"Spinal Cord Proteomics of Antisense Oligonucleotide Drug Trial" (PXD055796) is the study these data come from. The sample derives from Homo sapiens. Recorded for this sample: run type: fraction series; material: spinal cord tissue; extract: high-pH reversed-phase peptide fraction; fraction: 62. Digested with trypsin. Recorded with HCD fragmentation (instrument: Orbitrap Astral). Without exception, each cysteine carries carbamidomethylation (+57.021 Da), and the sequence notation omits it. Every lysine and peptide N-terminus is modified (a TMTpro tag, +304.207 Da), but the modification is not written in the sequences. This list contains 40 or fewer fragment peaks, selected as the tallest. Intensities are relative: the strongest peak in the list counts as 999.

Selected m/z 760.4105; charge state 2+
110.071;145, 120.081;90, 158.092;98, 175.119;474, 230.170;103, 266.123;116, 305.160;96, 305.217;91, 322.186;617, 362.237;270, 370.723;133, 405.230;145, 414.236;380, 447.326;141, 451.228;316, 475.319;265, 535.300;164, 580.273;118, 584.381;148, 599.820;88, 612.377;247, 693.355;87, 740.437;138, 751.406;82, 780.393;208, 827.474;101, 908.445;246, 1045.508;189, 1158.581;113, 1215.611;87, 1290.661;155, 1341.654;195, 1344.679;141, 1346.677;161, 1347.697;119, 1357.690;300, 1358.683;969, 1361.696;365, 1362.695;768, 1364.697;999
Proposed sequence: GLHQSIEEFR (99%)
Calculated monoisotopic mass: 1518.8115 Da; Mass error: -3.3 ppm; Bonds covered: 9 of 9; Protein's organism: Homo sapiens; Measured neutral mass: 1518.806 Da
Labelled peaks:
y1: 175.119
y2: 322.186
y3: 451.228
y4: 580.273
y5: 693.355
y6: 780.393
y7: 908.445
y8: 1045.508
y9: 1158.581
b1: 362.237
b2: 475.319
b3: 612.377
b4: 740.437
b5: 827.474
b5^2: 414.236
b7^2: 535.300
b8^2: 599.820
y1-NH3: 158.092
y2-NH3: 305.160
b5-H2O^2: 405.230
a2: 447.326
a3: 584.381
prec-H2O^2: 751.406
int(HQ): 266.123
imm H: 110.071
imm F: 120.081